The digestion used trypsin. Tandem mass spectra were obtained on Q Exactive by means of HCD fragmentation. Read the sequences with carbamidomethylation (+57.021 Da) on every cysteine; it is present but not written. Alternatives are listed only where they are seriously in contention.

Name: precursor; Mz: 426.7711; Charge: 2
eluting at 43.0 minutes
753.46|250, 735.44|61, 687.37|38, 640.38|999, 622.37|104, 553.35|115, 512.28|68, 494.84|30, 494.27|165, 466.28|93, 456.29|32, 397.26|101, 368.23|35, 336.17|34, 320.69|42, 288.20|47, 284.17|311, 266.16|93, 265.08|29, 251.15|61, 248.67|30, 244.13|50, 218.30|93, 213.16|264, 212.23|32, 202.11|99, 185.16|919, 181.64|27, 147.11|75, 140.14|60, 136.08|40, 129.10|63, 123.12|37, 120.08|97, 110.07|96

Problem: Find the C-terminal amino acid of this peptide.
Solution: It is lysine (K).

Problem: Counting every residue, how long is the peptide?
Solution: Residues: 8.

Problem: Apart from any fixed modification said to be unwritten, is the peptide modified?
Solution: No.

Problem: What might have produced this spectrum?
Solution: VLSGVLHK (99%)

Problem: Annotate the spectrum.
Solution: y1 +K = 147.11, y2 +H = 284.17, y3 +L = 397.26, y4++ +V = 248.67, y5 +G = 553.35, y6 +S = 640.38, y6++ = 320.69, y7 +L = 753.46, b2 +VL = 213.16, b5 +SGV = 456.29, y1-H2O = 129.10, y2-H2O = 266.16, y6-H2O = 622.37, y7-H2O++ = 368.23, a2 = 185.16, int(SGV) = 244.13, int(LH) = 251.15, imm(H) = 110.07

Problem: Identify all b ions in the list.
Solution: b2 and b5.

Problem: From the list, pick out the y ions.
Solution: y1, y2, y3, y4, y5, y6 and y7.

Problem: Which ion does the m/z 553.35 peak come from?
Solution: m/z 553.35 is y5: the last 5 residues (GVLHK), charge 1+.